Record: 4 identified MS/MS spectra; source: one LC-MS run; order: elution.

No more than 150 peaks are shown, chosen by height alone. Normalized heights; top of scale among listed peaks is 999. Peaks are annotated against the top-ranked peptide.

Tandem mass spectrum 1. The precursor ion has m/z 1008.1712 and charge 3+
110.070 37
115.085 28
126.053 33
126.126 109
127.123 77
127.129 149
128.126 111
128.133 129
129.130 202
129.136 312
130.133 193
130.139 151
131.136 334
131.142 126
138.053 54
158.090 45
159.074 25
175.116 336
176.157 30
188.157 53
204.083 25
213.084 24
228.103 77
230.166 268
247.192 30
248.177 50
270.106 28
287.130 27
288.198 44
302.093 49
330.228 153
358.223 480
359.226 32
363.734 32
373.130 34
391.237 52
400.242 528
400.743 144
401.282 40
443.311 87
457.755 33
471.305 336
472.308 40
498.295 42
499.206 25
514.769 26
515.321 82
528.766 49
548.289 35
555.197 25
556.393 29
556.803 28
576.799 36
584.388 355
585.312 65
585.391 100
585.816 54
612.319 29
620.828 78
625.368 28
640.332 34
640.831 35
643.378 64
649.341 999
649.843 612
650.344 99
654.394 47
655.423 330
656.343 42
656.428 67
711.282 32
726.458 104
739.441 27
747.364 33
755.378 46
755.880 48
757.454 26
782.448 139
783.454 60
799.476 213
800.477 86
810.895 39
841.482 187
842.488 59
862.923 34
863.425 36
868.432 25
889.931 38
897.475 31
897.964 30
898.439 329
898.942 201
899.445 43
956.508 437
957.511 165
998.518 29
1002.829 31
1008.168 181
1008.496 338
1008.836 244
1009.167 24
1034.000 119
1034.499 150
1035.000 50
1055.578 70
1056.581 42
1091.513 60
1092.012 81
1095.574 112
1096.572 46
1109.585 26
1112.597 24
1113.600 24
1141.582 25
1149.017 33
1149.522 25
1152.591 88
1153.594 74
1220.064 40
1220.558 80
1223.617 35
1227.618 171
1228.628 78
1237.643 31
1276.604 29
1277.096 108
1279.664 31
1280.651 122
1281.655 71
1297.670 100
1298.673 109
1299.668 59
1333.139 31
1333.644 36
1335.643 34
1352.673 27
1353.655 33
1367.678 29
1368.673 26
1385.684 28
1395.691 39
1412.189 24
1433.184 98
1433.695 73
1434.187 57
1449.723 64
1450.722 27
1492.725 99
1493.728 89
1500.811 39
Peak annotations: y1 = 175.116 | y2 = 288.198 | y3 = 401.282 | y4 = 515.321 | y6 = 799.476 | y6++ = 400.242 | y7++ = 457.755 | y9++ = 556.803 | y10++ = 585.312 | y11++ = 620.828 | y12 = 1297.670 | y12++ = 649.341 | y14++ = 755.378 | y16++ = 862.923 | y17++ = 898.439 | y20++ = 1034.000 | y21++ = 1091.513 | y22++ = 1149.017 | y24++ = 1220.064 | y25++ = 1276.604 | y26++ = 1333.139 | b1 = 358.223 | b2 = 471.305 | b3 = 584.388 | b4 = 655.423 | b5 = 726.458 | b6 = 841.482 | b7 = 956.508 | b8 = 1055.578 | b9 = 1112.597 | b10 = 1227.618 | b12 = 1385.684 | y1-NH3 = 158.090 | y4-NH3 = 498.295 | y5-NH3 = 654.394 | y6-NH3 = 782.448 | y7-NH3 = 897.475 | y8-NH3 = 998.518 | y9-NH3++ = 548.289 | y10-NH3 = 1152.591 | y10-NH3++ = 576.799 | y11-NH3++ = 612.319 | y12-H2O = 1279.664 | y12-H2O++ = 640.332 | y12-NH3++ = 640.831 | y14-NH3 = 1492.725 | y15-NH3++ = 810.895 | y17-NH3++ = 889.931 | b9-NH3 = 1095.574 | b11-H2O = 1280.651 | b12-H2O = 1367.678 | a1 = 330.228 | a2 = 443.311 | a3 = 556.393 | precursor+++ = 1008.168 | int AS = 159.074 | int PD = 213.084 | int PDG = 270.106 | int ASQ = 287.130 | int ADD = 302.093 | int AADD = 373.130 | tag ion = 230.166 | tag reporter = 126.126 | tag reporter = 127.123 | tag reporter = 127.129 | tag reporter = 128.126 | tag reporter = 128.133 | tag reporter = 129.130 | tag reporter = 129.136 | tag reporter = 130.133 | tag reporter = 130.139 | tag reporter = 131.136 | tag reporter = 131.142 | b1 isotope = 359.226 | y6++ isotope = 400.743 | b2 isotope = 472.308 | b3 isotope = 585.391 | y10++ isotope = 585.816 | y12++ isotope = 649.843 | y12++ 2nd isotope = 650.344 | b4 isotope = 656.428 | y14++ isotope = 755.880 | y6-NH3 isotope = 783.454 | y6 isotope = 800.477 | b6 isotope = 842.488 | y16++ isotope = 863.425 | y17++ isotope = 898.942 | y17++ 2nd isotope = 899.445 | b7 isotope = 957.511 | precursor+++ isotope = 1008.496 | precursor+++ 2nd isotope = 1008.836 | precursor+++ 3rd isotope = 1009.167 | y20++ isotope = 1034.499 | y20++ 2nd isotope = 1035.000 | b8 isotope = 1056.581 | y21++ isotope = 1092.012 | b9-NH3 isotope = 1096.572 | b9 isotope = 1113.600 | y22++ isotope = 1149.522 | y10-NH3 isotope = 1153.594 | y24++ isotope = 1220.558 | b10 isotope = 1228.628 | b11-H2O isotope = 1281.655 | y12 isotope = 1298.673 | y12 2nd isotope = 1299.668 | y26++ isotope = 1333.644 | b12-H2O isotope = 1368.673 | y14-NH3 isotope = 1493.728
Matches:
1. (tmt)-QILAADDVGDASQPDGAGPTDQRNLLR | 99%

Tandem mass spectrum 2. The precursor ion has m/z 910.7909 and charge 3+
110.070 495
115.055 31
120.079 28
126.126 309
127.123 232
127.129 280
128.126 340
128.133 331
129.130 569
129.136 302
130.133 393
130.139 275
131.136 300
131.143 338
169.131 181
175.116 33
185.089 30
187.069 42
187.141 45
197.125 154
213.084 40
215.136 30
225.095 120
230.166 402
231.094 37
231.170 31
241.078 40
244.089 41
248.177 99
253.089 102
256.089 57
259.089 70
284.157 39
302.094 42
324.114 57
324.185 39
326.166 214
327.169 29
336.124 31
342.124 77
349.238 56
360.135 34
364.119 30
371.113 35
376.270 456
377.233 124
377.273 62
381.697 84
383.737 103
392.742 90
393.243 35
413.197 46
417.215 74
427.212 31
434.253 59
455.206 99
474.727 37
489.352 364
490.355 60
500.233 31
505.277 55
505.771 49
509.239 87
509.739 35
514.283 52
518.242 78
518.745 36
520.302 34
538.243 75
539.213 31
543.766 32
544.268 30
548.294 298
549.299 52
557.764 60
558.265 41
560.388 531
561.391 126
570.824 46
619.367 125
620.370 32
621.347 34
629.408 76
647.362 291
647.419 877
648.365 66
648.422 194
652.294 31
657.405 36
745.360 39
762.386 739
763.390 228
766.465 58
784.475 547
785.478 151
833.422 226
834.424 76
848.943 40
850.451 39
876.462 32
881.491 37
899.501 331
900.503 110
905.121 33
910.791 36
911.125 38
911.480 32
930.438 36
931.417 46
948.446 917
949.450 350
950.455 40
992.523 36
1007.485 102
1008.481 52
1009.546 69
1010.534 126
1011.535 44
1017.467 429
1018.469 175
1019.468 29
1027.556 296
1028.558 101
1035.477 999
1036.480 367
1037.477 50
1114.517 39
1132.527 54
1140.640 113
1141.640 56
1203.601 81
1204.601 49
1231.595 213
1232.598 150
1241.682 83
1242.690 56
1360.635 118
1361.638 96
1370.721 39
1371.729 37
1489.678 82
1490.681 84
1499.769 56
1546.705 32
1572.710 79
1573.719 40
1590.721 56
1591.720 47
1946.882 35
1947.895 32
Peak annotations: y1 = 376.270 | y2 = 489.352 | y3 = 560.388 | y4 = 647.419 | y5 = 784.475 | y5++ = 392.742 | y6 = 899.501 | y7 = 1027.556 | y7++ = 514.283 | y8 = 1140.640 | y8++ = 570.824 | y9 = 1241.682 | y9++ = 621.347 | y10 = 1370.721 | y11 = 1499.769 | b1 = 377.233 | b2 = 434.253 | b3 = 548.294 | b4 = 647.362 | b5 = 762.386 | b6 = 833.422 | b7 = 948.446 | b8 = 1035.477 | b9 = 1132.527 | b10 = 1231.595 | b11 = 1360.635 | b12 = 1489.678 | b13 = 1590.721 | b16 = 1946.882 | y4-H2O = 629.408 | y5-H2O = 766.465 | y5-H2O++ = 383.737 | y6-H2O = 881.491 | y7-H2O = 1009.546 | y7-NH3 = 1010.534 | y7-H2O++ = 505.277 | y7-NH3++ = 505.771 | b5-NH3 = 745.360 | b7-H2O = 930.438 | b7-NH3 = 931.417 | b8-H2O = 1017.467 | b9-H2O = 1114.517 | b13-H2O = 1572.710 | a1 = 349.238 | a3 = 520.302 | a4 = 619.367 | a8 = 1007.485 | a10 = 1203.601 | precursor-NH3+++ = 905.121 | precursor+++ = 910.791 | int PV-CO = 169.131 | int SP = 185.089 | int DA = 187.069 | int TI-CO = 187.141 | int PV = 197.125 | int ET-H2O = 213.084 | int TI = 215.136 | int HS = 225.095 | int ET = 231.094 | int EE-H2O = 241.078 | int QD = 244.089 | int DH = 253.089 | int EE = 259.089 | int SPV = 284.157 | int DAD = 302.094 | int PVE = 326.166 | int EET-H2O = 342.124 | int EET = 360.135 | int SPVE = 413.197 | int PVEE = 455.206 | imm(H) = 110.070 | imm(F) = 120.079 | tag ion = 230.166 | tag reporter = 126.126 | tag reporter = 127.123 | tag reporter = 127.129 | tag reporter = 128.126 | tag reporter = 128.133 | tag reporter = 129.130 | tag reporter = 129.136 | tag reporter = 130.133 | tag reporter = 130.139 | tag reporter = 131.136 | tag reporter = 131.143 | tag ion isotope = 231.170 | int PVE isotope = 327.169 | y1 isotope = 377.273 | y5++ isotope = 393.243 | y2 isotope = 490.355 | b3 isotope = 549.299 | y3 isotope = 561.391 | a4 isotope = 620.370 | b4 isotope = 648.365 | y4 isotope = 648.422 | b5 isotope = 763.390 | y5 isotope = 785.478 | b6 isotope = 834.424 | y6 isotope = 900.503 | precursor+++ isotope = 911.125 | b7 isotope = 949.450 | b7 2nd isotope = 950.455 | a8 isotope = 1008.481 | y7-NH3 isotope = 1011.535 | b8-H2O isotope = 1018.469 | b8-H2O 2nd isotope = 1019.468 | y7 isotope = 1028.558 | b8 isotope = 1036.480 | b8 2nd isotope = 1037.477 | y8 isotope = 1141.640 | a10 isotope = 1204.601 | b10 isotope = 1232.598 | y9 isotope = 1242.690 | b11 isotope = 1361.638 | y10 isotope = 1371.729 | b12 isotope = 1490.681 | b13-H2O isotope = 1573.719 | b13 isotope = 1591.720 | b16 isotope = 1947.895
Matches:
1. (tmt)-FGNVDADSPVEETIQDHSALK(tmt) | 99%

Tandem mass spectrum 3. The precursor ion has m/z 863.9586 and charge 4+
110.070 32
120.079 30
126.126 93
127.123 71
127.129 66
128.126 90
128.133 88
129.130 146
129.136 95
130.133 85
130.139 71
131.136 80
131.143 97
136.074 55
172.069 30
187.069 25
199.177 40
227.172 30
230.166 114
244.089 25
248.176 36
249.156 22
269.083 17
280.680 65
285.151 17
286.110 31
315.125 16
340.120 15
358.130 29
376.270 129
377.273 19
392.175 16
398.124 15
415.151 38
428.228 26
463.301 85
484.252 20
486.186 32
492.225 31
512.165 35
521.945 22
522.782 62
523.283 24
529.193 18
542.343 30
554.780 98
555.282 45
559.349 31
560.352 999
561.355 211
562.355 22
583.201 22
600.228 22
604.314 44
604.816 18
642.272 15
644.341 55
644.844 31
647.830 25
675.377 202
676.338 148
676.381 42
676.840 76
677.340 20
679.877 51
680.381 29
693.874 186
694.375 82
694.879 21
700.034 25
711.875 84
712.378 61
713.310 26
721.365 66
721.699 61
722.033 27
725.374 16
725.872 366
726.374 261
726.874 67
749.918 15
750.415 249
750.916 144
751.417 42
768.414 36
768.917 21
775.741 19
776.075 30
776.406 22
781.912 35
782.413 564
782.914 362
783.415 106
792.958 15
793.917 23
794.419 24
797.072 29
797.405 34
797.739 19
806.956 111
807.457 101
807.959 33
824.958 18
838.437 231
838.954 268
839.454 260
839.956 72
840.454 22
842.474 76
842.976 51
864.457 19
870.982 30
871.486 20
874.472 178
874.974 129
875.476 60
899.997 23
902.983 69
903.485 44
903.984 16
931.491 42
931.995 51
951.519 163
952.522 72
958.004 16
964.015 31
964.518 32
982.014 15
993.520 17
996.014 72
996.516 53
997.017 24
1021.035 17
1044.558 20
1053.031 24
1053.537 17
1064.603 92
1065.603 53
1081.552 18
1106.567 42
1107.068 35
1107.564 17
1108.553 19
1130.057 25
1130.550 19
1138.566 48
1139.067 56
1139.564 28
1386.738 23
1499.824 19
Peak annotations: y1 = 376.270 | y2 = 463.301 | y3 = 560.352 | y3++ = 280.680 | y4 = 675.377 | y5 = 838.437 | y6 = 951.519 | y7 = 1064.603 | b2 = 492.225 | b5 = 993.520 | b6 = 1108.553 | b6++ = 554.780 | b7++ = 604.314 | b8++ = 647.830 | b9++ = 676.338 | b10++ = 725.872 | b11++ = 782.413 | b12++ = 838.954 | b13++ = 874.472 | b14++ = 902.983 | b15++ = 931.491 | b16++ = 996.014 | b17++ = 1053.031 | b18++ = 1081.552 | b19++ = 1138.566 | y3-H2O = 542.343 | b2-CH4SO = 428.228 | b6-CH4SO = 1044.558 | b10-CH4SO = 1386.738 | b11-CH4SO = 1499.824 | b19-NH3++ = 1130.057 | int NG = 172.069 | int GE = 187.069 | int LI-CO = 199.177 | int LI = 227.172 | int EN = 244.089 | int GNI = 285.151 | int NGN = 286.110 | int AGGE = 315.125 | int GGEN = 358.130 | int LYD = 392.175 | int ENGN = 415.151 | imm(Y) = 136.074 | tag ion = 230.166 | tag reporter = 126.126 | tag reporter = 127.123 | tag reporter = 127.129 | tag reporter = 128.126 | tag reporter = 128.133 | tag reporter = 129.130 | tag reporter = 129.136 | tag reporter = 130.133 | tag reporter = 130.139 | tag reporter = 131.136 | tag reporter = 131.143 | y1 isotope = 377.273 | b6++ isotope = 555.282 | y3 isotope = 561.355 | y3 2nd isotope = 562.355 | b7++ isotope = 604.816 | y4 isotope = 676.381 | b9++ isotope = 676.840 | b9++ 2nd isotope = 677.340 | b10++ isotope = 726.374 | b10++ 2nd isotope = 726.874 | b11++ isotope = 782.914 | b11++ 2nd isotope = 783.415 | b12++ isotope = 839.454 | b12++ 2nd isotope = 839.956 | b12++ 3rd isotope = 840.454 | b13++ isotope = 874.974 | b13++ 2nd isotope = 875.476 | b14++ isotope = 903.485 | b14++ 2nd isotope = 903.984 | b15++ isotope = 931.995 | y6 isotope = 952.522 | b16++ isotope = 996.516 | b16++ 2nd isotope = 997.017 | b17++ isotope = 1053.537 | y7 isotope = 1065.603 | b19-NH3++ isotope = 1130.550 | b19++ isotope = 1139.067 | b19++ 2nd isotope = 1139.564
Matches:
1. (tmt)-M(ox)DSK(tmt)GDVSGVLIAGGENGNIILYDPSK(tmt) | 99%

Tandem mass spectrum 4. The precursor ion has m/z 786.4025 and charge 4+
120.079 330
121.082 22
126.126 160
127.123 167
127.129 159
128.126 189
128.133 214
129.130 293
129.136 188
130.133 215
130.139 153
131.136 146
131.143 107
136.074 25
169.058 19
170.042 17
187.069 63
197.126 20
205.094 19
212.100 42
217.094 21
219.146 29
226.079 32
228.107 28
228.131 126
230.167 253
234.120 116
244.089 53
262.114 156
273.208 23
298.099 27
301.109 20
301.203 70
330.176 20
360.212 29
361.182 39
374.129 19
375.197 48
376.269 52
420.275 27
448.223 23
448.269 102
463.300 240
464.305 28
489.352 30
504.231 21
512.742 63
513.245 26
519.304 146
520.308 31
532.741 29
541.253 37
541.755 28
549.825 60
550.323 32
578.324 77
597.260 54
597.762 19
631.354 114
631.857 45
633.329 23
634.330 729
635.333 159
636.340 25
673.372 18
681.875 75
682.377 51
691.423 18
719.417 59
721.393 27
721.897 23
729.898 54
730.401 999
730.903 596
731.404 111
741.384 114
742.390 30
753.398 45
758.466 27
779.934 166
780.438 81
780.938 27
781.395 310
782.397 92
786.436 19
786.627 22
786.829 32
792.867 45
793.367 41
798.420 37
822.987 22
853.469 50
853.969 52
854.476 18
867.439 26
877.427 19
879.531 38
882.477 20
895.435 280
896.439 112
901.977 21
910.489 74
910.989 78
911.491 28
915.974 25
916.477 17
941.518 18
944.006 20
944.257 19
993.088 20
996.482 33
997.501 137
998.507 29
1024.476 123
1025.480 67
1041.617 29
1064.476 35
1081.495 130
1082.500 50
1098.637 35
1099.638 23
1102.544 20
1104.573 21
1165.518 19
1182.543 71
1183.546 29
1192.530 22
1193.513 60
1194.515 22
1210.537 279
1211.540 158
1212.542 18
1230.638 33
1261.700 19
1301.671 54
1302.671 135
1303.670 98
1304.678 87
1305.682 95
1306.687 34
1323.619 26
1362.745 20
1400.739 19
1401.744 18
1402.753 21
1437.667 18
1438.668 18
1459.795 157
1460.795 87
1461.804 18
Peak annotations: y1 = 376.269 | y2 = 463.300 | y3 = 578.324 | y4 = 741.384 | y5 = 1098.637 | y5++ = 549.825 | y6 = 1261.700 | y6++ = 631.354 | y7 = 1362.745 | y7++ = 681.875 | y8 = 1459.795 | y8++ = 730.401 | y9++ = 779.934 | y10++ = 853.469 | y11++ = 910.489 | b1 = 301.203 | b2 = 448.269 | b3 = 519.304 | b4 = 634.330 | b5 = 781.395 | b6 = 895.435 | b7 = 1024.476 | b8 = 1081.495 | b9 = 1210.537 | b10 = 1323.619 | b11 = 1437.667 | y8-H2O++ = 721.393 | y11-NH3++ = 901.977 | b6-H2O = 877.427 | b8-NH3 = 1064.476 | b9-H2O = 1192.530 | b9-NH3 = 1193.513 | a1 = 273.208 | a2 = 420.275 | a5 = 753.398 | a6 = 867.439 | a7 = 996.482 | a9 = 1182.543 | int AD = 187.069 | int VP = 197.126 | int NE-H2O = 226.079 | int IN = 228.131 | int FN-CO = 234.120 | int NE = 244.089 | int FN = 262.114 | int NEG = 301.109 | int NFV = 361.182 | int INF = 375.197 | int PTYK(tmt) = 719.417 | int PTYK(tmt)Y = 882.477 | int PTYK(tmt)YD = 997.501 | imm(F) = 120.079 | imm(Y) = 136.074 | tag ion = 230.167 | tag reporter = 126.126 | tag reporter = 127.123 | tag reporter = 127.129 | tag reporter = 128.126 | tag reporter = 128.133 | tag reporter = 129.130 | tag reporter = 129.136 | tag reporter = 130.133 | tag reporter = 130.139 | tag reporter = 131.136 | tag reporter = 131.143 | imm(F) isotope = 121.082 | y2 isotope = 464.305 | b3 isotope = 520.308 | y5++ isotope = 550.323 | y6++ isotope = 631.857 | b4 isotope = 635.333 | b4 2nd isotope = 636.340 | y7++ isotope = 682.377 | y8-H2O++ isotope = 721.897 | y8++ isotope = 730.903 | y8++ 2nd isotope = 731.404 | y4 isotope = 742.390 | y9++ isotope = 780.438 | y9++ 2nd isotope = 780.938 | b5 isotope = 782.397 | y10++ isotope = 853.969 | y10++ 2nd isotope = 854.476 | b6 isotope = 896.439 | y11++ isotope = 910.989 | y11++ 2nd isotope = 911.491 | int PTYK(tmt)YD isotope = 998.507 | b7 isotope = 1025.480 | b8 isotope = 1082.500 | y5 isotope = 1099.638 | a9 isotope = 1183.546 | b9-NH3 isotope = 1194.515 | b9 isotope = 1211.540 | b9 2nd isotope = 1212.542 | b11 isotope = 1438.668 | y8 isotope = 1460.795 | y8 2nd isotope = 1461.804
Matches:
1. (tmt)-AFADFNEGEINFVPTYK(tmt)YDSK(tmt) | 99%

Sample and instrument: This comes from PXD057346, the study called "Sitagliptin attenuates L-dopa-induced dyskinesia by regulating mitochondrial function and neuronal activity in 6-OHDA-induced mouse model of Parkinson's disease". The sample was obtained from Mus musculus. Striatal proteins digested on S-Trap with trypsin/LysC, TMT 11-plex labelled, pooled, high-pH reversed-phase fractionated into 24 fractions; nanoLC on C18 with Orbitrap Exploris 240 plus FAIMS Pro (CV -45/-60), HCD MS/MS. Sample conditions: run type: fraction series; material: striatum; mixed conditions: vehicle + L-dopa and sitagliptin + L-dopa; fraction: fraction 07. The peptides result from digestion with trypsin. Peptides were fragmented with HCD and the spectra were recorded on Orbitrap Exploris 240.